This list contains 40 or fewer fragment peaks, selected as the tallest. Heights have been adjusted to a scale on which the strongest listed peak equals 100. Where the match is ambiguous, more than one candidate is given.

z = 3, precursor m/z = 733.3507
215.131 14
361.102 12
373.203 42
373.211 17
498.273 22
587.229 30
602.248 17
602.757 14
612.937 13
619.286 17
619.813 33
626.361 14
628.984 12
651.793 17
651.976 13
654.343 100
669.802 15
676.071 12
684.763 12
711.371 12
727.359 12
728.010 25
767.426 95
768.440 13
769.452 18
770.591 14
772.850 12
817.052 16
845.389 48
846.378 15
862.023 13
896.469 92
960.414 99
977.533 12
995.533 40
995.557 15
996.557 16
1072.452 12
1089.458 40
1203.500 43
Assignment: APISGEVIEVNEDLDDEPEK [very likely]
Mods: none | Molecular formula: C93H148N22O39 | Calculated monoisotopic mass: 2197.0274 Da | Mass error: +1.3 ppm | Explained intensity: 58% | Backbone bonds with an ion: 8 of 19 | Protein's organism: Candidatus Lokiarchaeum | Precursor neutral mass: 2197.030 Da | Order not fixed by the main ion series: A1-V7, L14-E17, P18-K20
Labelled peaks:
654.343  b7
960.414  y8
767.426  b8
896.469  b9
845.389  y7
1203.500  y10
995.533  b10
1089.458  y9
651.793  y11^2
602.248  y10^2
373.211  y3
772.850  y13^2
977.533  b10-18

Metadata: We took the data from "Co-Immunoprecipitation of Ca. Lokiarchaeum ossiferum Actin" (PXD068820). Sample from Candidatus Lokiarchaeum ossiferum. Conditions of this sample: material: formaldehyde-crosslinked cell lysate; treatment: anti-Lokiactin antibody pull-down; extract: immunoprecipitation, on-bead digest. Digestion was done with trypsin. The measurements were made on timsTOF HT.